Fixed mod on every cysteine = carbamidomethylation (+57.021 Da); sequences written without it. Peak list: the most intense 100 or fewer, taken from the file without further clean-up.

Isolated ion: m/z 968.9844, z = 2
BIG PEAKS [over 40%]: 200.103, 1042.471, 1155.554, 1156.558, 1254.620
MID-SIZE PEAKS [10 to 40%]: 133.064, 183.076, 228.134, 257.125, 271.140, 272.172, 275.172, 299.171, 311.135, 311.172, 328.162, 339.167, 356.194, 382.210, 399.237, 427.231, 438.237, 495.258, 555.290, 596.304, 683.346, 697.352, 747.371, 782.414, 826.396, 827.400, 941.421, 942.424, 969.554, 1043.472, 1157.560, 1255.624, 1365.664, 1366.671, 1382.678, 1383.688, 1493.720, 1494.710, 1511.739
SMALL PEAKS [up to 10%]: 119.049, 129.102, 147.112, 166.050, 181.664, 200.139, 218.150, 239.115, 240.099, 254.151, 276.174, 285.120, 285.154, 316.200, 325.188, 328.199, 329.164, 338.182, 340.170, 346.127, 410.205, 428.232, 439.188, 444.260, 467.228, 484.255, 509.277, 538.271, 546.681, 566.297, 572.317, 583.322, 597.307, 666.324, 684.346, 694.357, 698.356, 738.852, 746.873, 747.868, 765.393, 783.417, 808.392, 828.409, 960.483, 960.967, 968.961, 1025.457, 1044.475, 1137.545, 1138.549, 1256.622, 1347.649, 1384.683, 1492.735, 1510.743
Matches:
#1 AQAGVQQVLTDETTGYGAK [0.99]
Mass error: +0.2 ppm
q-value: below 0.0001
Protein: Uncharacterized protein Rv2091c (Rv2091c, P9WLJ5)
Stretches of unproven order: A1-Q2
Peak labels: 1155.554: y11, 1156.558: y11 isotope, 1042.471: y10, 200.103: b2, 1254.620: y12, 1255.624: y12 isotope, 1043.472: y10 isotope, 941.421: y9, 826.396: y8, 356.194: int(VQQ), 328.162: b4, 495.258: y5, 1382.678: y13, 596.304: y6, 399.237: a5, 1383.688: y13 isotope, 275.172: y3, 697.352: y7, 228.134: int(VQ), 427.231: b5, 683.346: b7, 183.076: b2-NH3, 271.140: b3, 257.125: int(QQ), 942.424: y9 isotope, 1157.560: y11 2nd isotope, 1365.664: y13-NH3, 1493.720: y14-NH3, 438.237: y4, 311.135: b4-NH3, 1511.739: y14 isotope, 782.414: b8, 555.290: b6, 1366.671: y13-NH3 isotope, 747.371: y14-H2O++ isotope, 827.400: y8 isotope, 410.205: b5-NH3, 129.102: y1-H2O, 1384.683: y13 2nd isotope, 200.139: y2-H2O, 1510.743: y14, 698.356: y7 isotope, 746.873: y14-H2O++, 666.324: b7-NH3, 747.868: y14-H2O++ 2nd isotope, 1256.622: y12 2nd isotope, 960.483: precursor-NH3++, 1137.545: y11-H2O, 783.417: b8 isotope, 1044.475: y10 2nd isotope, 147.112: y1, 684.346: b7 isotope, 597.307: y6 isotope, 428.232: b5 isotope, 765.393: b8-NH3, 329.164: b4 isotope, 828.409: y8 2nd isotope, 218.150: y2, 808.392: y8-H2O, 285.154: int(GVQ), 346.127: int(TDE), 1492.735: y14-H2O, 1138.549: y11-H2O isotope, 276.174: y3 isotope

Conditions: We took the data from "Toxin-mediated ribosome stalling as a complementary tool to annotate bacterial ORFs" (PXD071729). Species: Mycobacterium tuberculosis H37Rv. Peptides were produced with trypsin as the protease. Acquisition was done on Orbitrap Eclipse.